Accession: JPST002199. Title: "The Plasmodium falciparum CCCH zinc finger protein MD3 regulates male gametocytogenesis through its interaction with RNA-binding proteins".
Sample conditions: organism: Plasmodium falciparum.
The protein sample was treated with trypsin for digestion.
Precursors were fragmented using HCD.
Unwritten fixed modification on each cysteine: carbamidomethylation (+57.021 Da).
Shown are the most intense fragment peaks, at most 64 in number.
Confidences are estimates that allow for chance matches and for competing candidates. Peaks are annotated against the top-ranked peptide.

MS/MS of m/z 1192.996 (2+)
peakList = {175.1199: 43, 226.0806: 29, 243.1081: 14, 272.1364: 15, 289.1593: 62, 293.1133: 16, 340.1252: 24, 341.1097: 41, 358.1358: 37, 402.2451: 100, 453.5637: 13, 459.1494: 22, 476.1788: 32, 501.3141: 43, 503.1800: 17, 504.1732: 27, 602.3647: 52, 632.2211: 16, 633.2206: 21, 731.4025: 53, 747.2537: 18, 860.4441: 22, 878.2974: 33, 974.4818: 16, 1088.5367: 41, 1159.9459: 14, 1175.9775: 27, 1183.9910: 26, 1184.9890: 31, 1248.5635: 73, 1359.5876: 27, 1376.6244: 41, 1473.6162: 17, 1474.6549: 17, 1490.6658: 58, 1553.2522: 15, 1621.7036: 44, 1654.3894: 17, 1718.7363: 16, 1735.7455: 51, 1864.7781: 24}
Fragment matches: 175.1199 = y1, 289.1593 = y2, 402.2451 = y3, 501.3141 = y4, 602.3647 = y5, 731.4025 = y6, 860.4441 = y7, 974.4818 = y8, 1088.5367 = y9, 1248.5635 = y10, 1376.6244 = y11, 1490.6658 = y12, 1621.7036 = y13, 1735.7455 = y14, 1864.7781 = y15, 243.1081 = b2, 358.1358 = b3, 272.1364 = y2-NH3, 1359.5876 = y11-NH3, 1718.7363 = y14-NH3, 226.0806 = b2-NH3, 340.1252 = b3-H2O, 341.1097 = b3-NH3, 504.1732 = b4-NH3, 633.2206 = b5-NH3, 747.2537 = b6-NH3, 878.2974 = b7-NH3, 1183.9910 = precursor-H2O 2+, 293.1133 = int(YE)
Candidate sequences: {"QNDYENMNQCNNEETVLNR": "very high"}
Formula: C93H145N31O39S2; Calculated monoisotopic mass: 2383.9757 Da; Cleavages seen: 17 of 18; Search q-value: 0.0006; Observed mass: 2383.977 Da; Order not fixed by the main ion series: Q1-N2